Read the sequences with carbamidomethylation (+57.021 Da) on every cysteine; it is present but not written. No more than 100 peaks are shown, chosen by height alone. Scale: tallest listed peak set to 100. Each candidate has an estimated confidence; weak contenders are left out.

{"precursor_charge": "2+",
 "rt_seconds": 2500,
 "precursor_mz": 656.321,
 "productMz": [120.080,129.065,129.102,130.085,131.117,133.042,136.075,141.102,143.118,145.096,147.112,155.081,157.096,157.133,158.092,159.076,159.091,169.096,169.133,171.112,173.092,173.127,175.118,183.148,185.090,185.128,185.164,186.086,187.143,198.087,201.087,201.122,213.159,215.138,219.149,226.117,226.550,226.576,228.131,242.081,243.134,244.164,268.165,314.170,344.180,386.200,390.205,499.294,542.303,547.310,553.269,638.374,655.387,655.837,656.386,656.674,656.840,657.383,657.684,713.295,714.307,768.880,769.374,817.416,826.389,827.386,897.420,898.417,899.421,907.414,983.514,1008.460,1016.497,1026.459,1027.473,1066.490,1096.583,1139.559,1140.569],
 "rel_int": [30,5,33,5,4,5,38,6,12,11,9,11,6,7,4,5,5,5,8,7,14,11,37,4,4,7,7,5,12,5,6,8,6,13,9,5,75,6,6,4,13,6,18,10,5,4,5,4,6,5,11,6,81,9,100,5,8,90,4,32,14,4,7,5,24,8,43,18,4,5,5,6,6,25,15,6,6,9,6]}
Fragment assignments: 175.118 y(1) +R | 390.205 y(3) +QS | 553.269 y(4) +Y | 713.295 y(5) +C | 826.389 y(6) +I | 897.420 y(7) +A | 1026.459 y(8) +E | 1139.559 y(9) +L | 173.092 b(2) +AT | 158.092 y(1)-NH3 | 1008.460 y(8)-H2O | 155.081 b(2)-H2O | 268.165 b(3)-H2O | 145.096 a(2) | 314.170 int. LEA | 344.180 int. TLE | 133.042 C(cam) immonium | 136.075 Y immonium | 827.386 y(6) isotope | 898.417 y(7) isotope | 899.421 y(7) 2nd isotope | 1140.569 y(9) isotope
Assignment: ATLEAICYQSR [confident, 99%]
PTMs: only the fixed ones; Chemical formula: C55H90N16O19S; Share of listed intensity explained: 31%; Backbone bonds with an ion: 8 of 10; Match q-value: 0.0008; Order not fixed by the main ion series: A1-T2, Q9-S10

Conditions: Sample conditions: material: tomb wall material. Proteolysis was carried out with trypsin. The spectra were recorded on Orbitrap Exploris 480.